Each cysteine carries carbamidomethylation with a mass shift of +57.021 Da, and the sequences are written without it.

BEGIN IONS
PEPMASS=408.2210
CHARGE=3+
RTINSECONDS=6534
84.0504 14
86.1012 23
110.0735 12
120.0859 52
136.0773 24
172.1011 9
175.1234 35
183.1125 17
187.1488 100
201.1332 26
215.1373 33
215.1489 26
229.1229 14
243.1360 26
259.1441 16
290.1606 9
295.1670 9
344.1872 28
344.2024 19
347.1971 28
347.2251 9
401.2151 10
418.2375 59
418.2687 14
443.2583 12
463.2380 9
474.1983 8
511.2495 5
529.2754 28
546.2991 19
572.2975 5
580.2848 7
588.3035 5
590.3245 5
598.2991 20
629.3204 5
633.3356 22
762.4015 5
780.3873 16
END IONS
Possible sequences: {"TIEVFSQAATR": "very high"}
Modified residues: none
Chemical formula: C53H87N15O18
Theoretical neutral mass: 1221.6354 Da
Cleavages seen: 7 of 10
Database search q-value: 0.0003
Measured neutral mass: 1221.641 Da
Order taken from the database: T1-I2, A9-R11
Peak labels:
347.1971  y3 +ATR
418.2375  y4 +A
546.2991  y5 +Q
633.3356  y6 +S
780.3873  y7 +F
215.1373  b2 +TI
344.1872  b3 +E
443.2583  b4 +V
590.3245  b5 +F
259.1441  y2-NH3
401.2151  y4-NH3
529.2754  y5-NH3
762.4015  y7-H2O
572.2975  b5-H2O

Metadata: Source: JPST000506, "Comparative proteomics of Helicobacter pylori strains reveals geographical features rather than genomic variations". Experimental condition: organism: Helicobacter pylori. Digestion: trypsin.